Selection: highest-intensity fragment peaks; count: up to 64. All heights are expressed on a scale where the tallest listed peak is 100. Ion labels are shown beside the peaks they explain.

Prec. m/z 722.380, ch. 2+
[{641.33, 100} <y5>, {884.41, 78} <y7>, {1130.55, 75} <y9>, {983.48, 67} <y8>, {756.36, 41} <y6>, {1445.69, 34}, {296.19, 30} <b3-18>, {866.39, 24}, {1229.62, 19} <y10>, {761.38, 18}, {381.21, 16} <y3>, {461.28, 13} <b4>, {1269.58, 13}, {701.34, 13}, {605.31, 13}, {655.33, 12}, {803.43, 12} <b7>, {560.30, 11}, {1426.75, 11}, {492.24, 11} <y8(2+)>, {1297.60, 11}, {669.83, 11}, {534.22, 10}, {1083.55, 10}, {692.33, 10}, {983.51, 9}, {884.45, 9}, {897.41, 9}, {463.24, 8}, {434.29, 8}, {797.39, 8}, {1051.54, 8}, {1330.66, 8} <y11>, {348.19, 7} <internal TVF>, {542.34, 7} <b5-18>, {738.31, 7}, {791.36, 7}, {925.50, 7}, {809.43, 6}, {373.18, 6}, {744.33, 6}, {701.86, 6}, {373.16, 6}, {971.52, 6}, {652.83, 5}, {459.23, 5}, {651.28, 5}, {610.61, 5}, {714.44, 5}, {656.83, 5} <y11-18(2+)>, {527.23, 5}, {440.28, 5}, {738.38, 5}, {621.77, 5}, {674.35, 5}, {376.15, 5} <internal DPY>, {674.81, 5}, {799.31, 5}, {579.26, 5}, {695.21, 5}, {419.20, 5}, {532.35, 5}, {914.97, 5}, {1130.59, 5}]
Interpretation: LTVFVQDPYFSK
Probability correct: 0.99
Alternatives: -
Modified residues: none
Elemental formula: C70H102N14O19
Calculated monoisotopic mass: 1442.7446 Da
Matched intensity: 55%
Order not fixed by the main ion series: P8-Y9, F10-K12

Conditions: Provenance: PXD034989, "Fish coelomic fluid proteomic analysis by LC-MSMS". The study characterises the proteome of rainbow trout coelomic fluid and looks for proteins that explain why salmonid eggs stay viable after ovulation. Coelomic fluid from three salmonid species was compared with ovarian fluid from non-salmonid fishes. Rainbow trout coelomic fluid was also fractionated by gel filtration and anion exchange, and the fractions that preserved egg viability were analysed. For digestion, trypsin was used. Instrument: timsTOF Pro.